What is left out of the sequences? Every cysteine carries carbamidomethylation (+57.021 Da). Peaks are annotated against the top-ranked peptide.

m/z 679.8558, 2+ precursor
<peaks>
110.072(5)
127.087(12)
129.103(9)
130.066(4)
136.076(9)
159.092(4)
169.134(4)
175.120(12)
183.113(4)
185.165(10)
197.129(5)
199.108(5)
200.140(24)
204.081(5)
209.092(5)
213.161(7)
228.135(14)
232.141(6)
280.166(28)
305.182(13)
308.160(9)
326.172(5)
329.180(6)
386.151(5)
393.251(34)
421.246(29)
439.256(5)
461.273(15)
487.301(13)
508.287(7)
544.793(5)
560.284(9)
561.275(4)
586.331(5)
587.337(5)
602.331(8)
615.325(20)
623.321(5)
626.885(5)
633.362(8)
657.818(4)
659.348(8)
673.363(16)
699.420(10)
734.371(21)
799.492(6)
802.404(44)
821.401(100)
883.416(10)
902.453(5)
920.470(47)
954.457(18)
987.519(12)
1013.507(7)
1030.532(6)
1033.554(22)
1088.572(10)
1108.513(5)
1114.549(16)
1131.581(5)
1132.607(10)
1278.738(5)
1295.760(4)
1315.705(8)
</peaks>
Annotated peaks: y1 (175.120); a2 (200.140); b2 (228.135); y2 (232.141); b3 (329.180); y5 (487.301); y6 (602.331); y7 (673.363); y8 (802.404); y10-NH3 (1013.507); y10 (1030.532); y11-NH3 (1114.549); y11 (1131.581)
Putative IDs:
1. NLTGK[Carbamyl]EADAALGR (confidence 0.90)
PTMs: carbamylation on K5
Theoretical neutral mass: 1357.6950 Da
Bonds covered: 8 of 12
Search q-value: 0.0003
Neutral mass: 1357.697 Da

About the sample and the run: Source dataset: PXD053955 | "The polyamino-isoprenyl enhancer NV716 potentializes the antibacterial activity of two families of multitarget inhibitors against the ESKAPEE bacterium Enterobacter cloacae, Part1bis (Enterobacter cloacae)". Organism(s): Enterobacter cloacae. Sample details: strain: ATCC 23355; material: cell lysate; extract: streptavidin enrichment of click-labelled proteins. The protease used was trypsin. For these measurements the instrument was Q Exactive Plus. Processing: isotope clusters collapsed and converted to charge 1; other peaks left as measured.